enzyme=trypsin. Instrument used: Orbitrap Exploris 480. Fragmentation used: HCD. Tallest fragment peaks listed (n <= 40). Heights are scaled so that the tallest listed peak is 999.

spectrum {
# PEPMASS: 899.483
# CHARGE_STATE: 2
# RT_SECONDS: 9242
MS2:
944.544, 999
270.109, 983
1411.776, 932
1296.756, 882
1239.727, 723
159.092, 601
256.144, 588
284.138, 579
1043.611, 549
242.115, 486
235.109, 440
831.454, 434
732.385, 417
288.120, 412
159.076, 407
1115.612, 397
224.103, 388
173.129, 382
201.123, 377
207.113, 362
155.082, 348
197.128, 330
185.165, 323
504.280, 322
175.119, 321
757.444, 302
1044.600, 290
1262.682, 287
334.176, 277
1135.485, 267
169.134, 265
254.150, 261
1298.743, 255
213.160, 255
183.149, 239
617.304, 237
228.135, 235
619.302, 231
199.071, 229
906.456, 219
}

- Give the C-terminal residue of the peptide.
  R, arginine.

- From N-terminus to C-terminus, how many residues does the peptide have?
  It contains 17 residues.

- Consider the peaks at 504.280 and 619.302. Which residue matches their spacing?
  The spacing of 115.022 matches aspartate (D), whose residue mass is 115.027.

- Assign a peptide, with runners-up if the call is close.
  #1 ASEVDGPVVLVIDELSR (prob. 99%)

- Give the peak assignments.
  175.119 y1, 504.280 y4, 619.302 y5, 732.385 y6, 831.454 y7, 944.544 y8, 1043.611 y9, 1239.727 y11, 1296.756 y12, 1411.776 y13, 159.076 b2, 288.120 b3, 270.109 b3-18, 155.082 int. GP, 169.134 int. PV-28, 173.129 int. LS-28, 185.165 int. VL-28, 197.128 int. PV, 201.123 int. LS, 213.160 int. VL, 254.150 int. GPV